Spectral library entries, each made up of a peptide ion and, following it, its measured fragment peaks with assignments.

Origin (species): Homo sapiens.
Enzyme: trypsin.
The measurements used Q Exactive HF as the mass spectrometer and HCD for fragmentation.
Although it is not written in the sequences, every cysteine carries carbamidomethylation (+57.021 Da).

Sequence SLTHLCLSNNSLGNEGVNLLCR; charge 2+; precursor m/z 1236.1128
137.342 8
137.397 12
137.453 8
175.119 33 y_1
211.119 7 internal TH-CO
223.155 8 internal HL-CO
239.114 13 internal TH
251.150 16 internal HL
304.005 9
335.149 33 y_2
352.198 14 internal LTH
393.224 10
411.235 30 a_4
421.220 29 b_4-H2O
439.230 80 b_4
448.233 32 y_3
524.319 40 a_5
534.303 15 b_5-H2O
552.314 92 b_5
561.317 16 y_4
621.335 10
675.360 40 y_5
684.349 15 a_6
694.335 11 b_6-H2O
712.344 59 b_6
734.420 12
774.428 7 y_6
797.434 10 a_7
807.416 9 b_7-H2O
825.429 40 b_7
831.450 53 y_7
894.449 11 b_8-H2O
912.463 15 b_8
960.492 20 y_8
1008.490 9 b_9-H2O
1026.500 12 b_9
1074.534 15 y_9
1077.019 12 y_19-NH3 2+
1085.527 40 y_19 2+
1127.542 10 y_20-NH3 2+
1131.559 65 y_10
1136.051 23 y_20 2+
1140.543 17 b_10
1141.532 13
1210.576 8
1218.596 13
1219.091 24
1227.105 21 precursor-H2O 2+
1227.598 100
1244.642 23 y_11
1322.655 10 b_12-H2O
1331.672 31 y_12
1340.661 14 b_12
1445.718 22 y_13
1512.724 7
1559.761 27 y_14
1629.777 12 y_15-NH3
1640.769 12 b_15
1646.791 68 y_15
1759.876 33 y_16
1796.859 9 b_17
1902.887 16 y_17-NH3
1919.906 75 y_17
2032.991 29 y_18
Confidence: high, 99%

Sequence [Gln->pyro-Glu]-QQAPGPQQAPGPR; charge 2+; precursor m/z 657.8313
120.081 17
129.102 10
131.118 16
136.076 7
140.071 7
147.113 10
155.081 7
175.119 10 y_1
178.053 7
183.113 11
185.092 7
199.071 9
203.103 29
226.119 7 internal APG
227.066 8
231.098 16
240.098 16 b_2
244.093 6
246.127 7
257.095 8
262.086 6
262.139 6
274.122 25
290.080 14
297.908 6
304.161 11
311.135 10 b_3
312.155 11
355.124 6
380.193 8 internal PGPQ
403.167 6
425.730 26 y_8 2+
426.247 24 y_4
433.204 8
454.240 6 y_9 2+
456.726 10
490.269 5
497.283 13 y_5
502.767 100 y_10 2+
508.280 17
538.286 6 y_11 2+
546.288 7
547.291 8
579.287 5 internal PGPQQA
595.308 10
625.342 11 y_6
709.351 9
710.354 15
711.357 17
753.386 6
754.380 9
815.393 7
839.397 10
840.399 13
842.509 36
850.453 14 y_8
907.474 14 y_9
912.445 54
940.444 8
941.447 16
1004.527 16 y_10
1023.478 9
1041.488 9
1083.521 15
Confidence: high, 99%

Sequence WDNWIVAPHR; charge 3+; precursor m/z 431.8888
120.081 6
129.102 2
130.065 5
132.081 3
136.076 5
147.113 2
149.045 8
150.043 1
151.042 3
159.092 10 W immonium
167.055 13
168.054 3
169.052 6
170.060 3
175.119 9 y_1
178.053 4
185.165 4
205.119 3 y_3 2+
210.025 9
213.087 1
221.494 1
225.043 2
227.039 2
233.165 2
235.119 2
249.160 3
260.197 2
302.114 2 b_2
309.137 2
312.178 2 y_2
326.171 2
326.966 2
341.018 2
342.018 2
343.015 11
344.976 22
344.995 2
359.028 18
360.029 21
361.026 100
361.198 3
369.261 1
385.255 2
392.203 2 y_3-NH3
409.231 13 y_3
415.036 8
416.156 4 b_3
423.716 2
441.979 2
459.989 1
474.282 1
480.268 10 y_4
557.213 2
574.241 2 a_4
579.336 12 y_5
585.210 2 b_4-NH3
585.360 3
602.235 2 b_4
603.346 3
621.349 1
635.400 1
651.335 3
692.420 2 y_6
750.402 1
Confidence: high, 99%

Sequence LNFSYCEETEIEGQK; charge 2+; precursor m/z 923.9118
120.081 31 F immonium
129.102 28 y_1-H2O
130.086 13 y_1-NH3
133.043 6 C(cam) immonium
136.076 27 Y immonium
147.113 18 y_1
159.091 8
160.043 10
175.119 8
176.020 6
178.053 100
181.097 5
183.112 14
200.140 8 a_2
207.112 7 internal FS-CO
210.025 60
211.108 13 b_2-NH3
225.098 9
228.134 99 b_2
234.124 13 internal NF-CO
235.108 8 internal FS
242.186 5
258.144 5 y_2-NH3
260.041 6
260.106 10
261.155 5
262.056 11
262.118 10 internal NF
276.101 7
290.080 6 internal CE
304.018 14
324.101 6 internal YC
330.181 7
331.140 11
332.192 26 y_3
346.175 5
375.202 17 b_3
380.160 9
389.184 9
417.213 9
427.198 10
443.225 7 y_4-H2O
444.224 9 b_4-H2O
445.207 8 b_4-NH3
447.257 10
461.234 32 y_4
574.320 18 y_5
703.361 12 y_6
804.411 27 y_7
859.466 14
892.458 14
914.982 17
933.450 22 y_8
1044.486 5 y_9-H2O
1062.495 25 y_9
1068.512 5
1205.499 10 y_10-NH3
1222.524 46 y_10
1267.632 9
1283.629 5
1331.624 6
1385.587 27 y_11
1472.622 25 y_12
1619.684 8 y_13
Confidence: high, 99%

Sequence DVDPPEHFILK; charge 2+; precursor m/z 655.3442
120.081 4 F immonium
127.086 2
129.102 12 y_1-H2O
130.086 9 y_1-NH3
136.076 4
138.055 2
142.086 3
147.113 16 y_1
159.092 3
160.042 3
169.097 3
173.092 2
175.119 5
176.020 3
178.053 17
185.092 9 internal DP-CO
187.108 62 a_2
210.025 10
213.087 4 internal DP
215.103 27 b_2
220.926 2
226.119 2
235.119 3
244.165 2
260.041 3
260.197 8 y_2
294.167 3
304.010 3
330.130 8 b_3
340.149 3
361.187 2
362.171 2
369.670 2
373.280 2 y_3
392.145 2
401.286 3
442.255 18 y_7 2+
461.213 3 internal PPEH
490.782 100 y_8 2+
506.248 3
511.230 4 internal PEHF
514.372 5
520.350 3 y_4
548.296 3 y_9 2+
608.283 8 internal PPEHF
613.440 5
624.313 5 internal PEHFI
627.357 3
657.408 6 y_5
693.373 3
721.367 15 internal PPEHFI
723.314 2
734.425 6
734.926 8
737.398 5 internal PEHFIL
786.450 3 y_6
806.456 3
834.450 13
836.392 2
852.462 2
883.503 30 y_7
980.556 42 y_8
1050.485 2 b_9
1095.583 5 y_9
Confidence: high, 99%